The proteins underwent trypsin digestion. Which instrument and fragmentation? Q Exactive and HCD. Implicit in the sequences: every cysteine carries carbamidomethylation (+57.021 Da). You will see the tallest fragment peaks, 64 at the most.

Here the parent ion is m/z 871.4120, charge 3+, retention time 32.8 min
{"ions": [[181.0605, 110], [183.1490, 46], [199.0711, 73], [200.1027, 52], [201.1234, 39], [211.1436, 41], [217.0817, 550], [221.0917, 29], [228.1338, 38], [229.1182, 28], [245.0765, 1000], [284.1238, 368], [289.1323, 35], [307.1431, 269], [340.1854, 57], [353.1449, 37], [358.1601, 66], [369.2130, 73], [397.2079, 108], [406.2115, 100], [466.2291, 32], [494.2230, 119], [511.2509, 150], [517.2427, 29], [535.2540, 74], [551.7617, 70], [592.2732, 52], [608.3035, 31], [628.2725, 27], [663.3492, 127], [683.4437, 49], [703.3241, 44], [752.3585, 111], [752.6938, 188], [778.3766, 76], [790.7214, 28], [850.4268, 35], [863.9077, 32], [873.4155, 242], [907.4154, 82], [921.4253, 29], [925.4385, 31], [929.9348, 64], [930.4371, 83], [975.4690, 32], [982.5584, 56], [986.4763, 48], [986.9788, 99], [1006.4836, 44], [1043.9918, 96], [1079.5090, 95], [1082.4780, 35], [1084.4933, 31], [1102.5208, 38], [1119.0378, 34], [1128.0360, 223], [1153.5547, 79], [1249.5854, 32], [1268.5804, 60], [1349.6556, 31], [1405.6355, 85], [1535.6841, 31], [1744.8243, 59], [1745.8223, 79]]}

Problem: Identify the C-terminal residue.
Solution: K (lysine).

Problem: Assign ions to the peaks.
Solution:
* 307.1431 = y2
* 406.2115 = y3
* 535.2540 = y4
* 663.3492 = y5
* 778.3766 = y6
* 907.4154 = y7
* 1006.4836 = y8
* 1153.5547 = y9
* 1268.5804 = y10
* 1405.6355 = y11
* 703.3241 = y11^2
* 1744.8243 = y14
* 929.9348 = y15^2
* 986.4763 = y16^2
* 1043.9918 = y17^2
* 1079.5090 = y18^2
* 1128.0360 = y19^2
* 752.3585 = y19^3
* 245.0765 = b2
* 358.1601 = b3
* 289.1323 = y2-H2O
* 517.2427 = y4-H2O
* 863.9077 = y14-H2O^2
* 921.4253 = y15-NH3^2
* 1119.0378 = y19-H2O^2
* 217.0817 = a2
* 183.1490 = int(LP-CO)
* 201.1234 = int(DL-CO)
* 211.1436 = int(LP)
* 228.1338 = int(LN)
* 229.1182 = int(DL)
* 284.1238 = int(PAD)
* 340.1854 = int(ELP)
* 397.2079 = int(LPAD)
* 511.2509 = int(PADLN)
* 592.2732 = int(PLEHD)
* 608.3035 = int(PADLNP)
* 752.6938 = y19^3 iso1
* 930.4371 = y15^2 iso1
* 986.9788 = y16^2 iso1
* 1745.8223 = y14 iso1

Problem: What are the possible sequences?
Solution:
1. DELPADLNPLEHDFVEDKEVCK, probability 99%